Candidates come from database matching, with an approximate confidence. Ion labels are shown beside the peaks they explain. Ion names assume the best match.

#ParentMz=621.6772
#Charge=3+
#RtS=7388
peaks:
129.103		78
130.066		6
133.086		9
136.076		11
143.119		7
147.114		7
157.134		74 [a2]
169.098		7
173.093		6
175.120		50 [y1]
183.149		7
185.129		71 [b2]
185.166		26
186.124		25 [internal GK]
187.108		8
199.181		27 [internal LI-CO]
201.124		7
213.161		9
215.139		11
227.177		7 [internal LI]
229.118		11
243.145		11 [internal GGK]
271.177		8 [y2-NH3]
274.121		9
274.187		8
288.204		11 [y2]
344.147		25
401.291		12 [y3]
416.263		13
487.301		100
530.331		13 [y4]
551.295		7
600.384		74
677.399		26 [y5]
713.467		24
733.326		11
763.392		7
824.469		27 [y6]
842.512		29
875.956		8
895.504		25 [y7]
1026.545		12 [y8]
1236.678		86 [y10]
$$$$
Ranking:
#1 LAAEGGKPIMAFFELIR 99%
Formula: C87H139N21O22S; Intensity explained: 48%; Protein: 3-methylmercaptopropionyl-CoA dehydrogenase (Pden_2868, A1B608); Protein positions: 450-466; Species: Paracoccus denitrificans; Measured neutral mass: 1862.010 Da; Order not shown by the fragments: L1-A2, A3-K7, P8-I9

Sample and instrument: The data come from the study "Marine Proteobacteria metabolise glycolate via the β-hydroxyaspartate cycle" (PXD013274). Sample species: Paracoccus denitrificans PD1222. Peptides were generated by digestion with trypsin. Spectra were acquired on Q Exactive.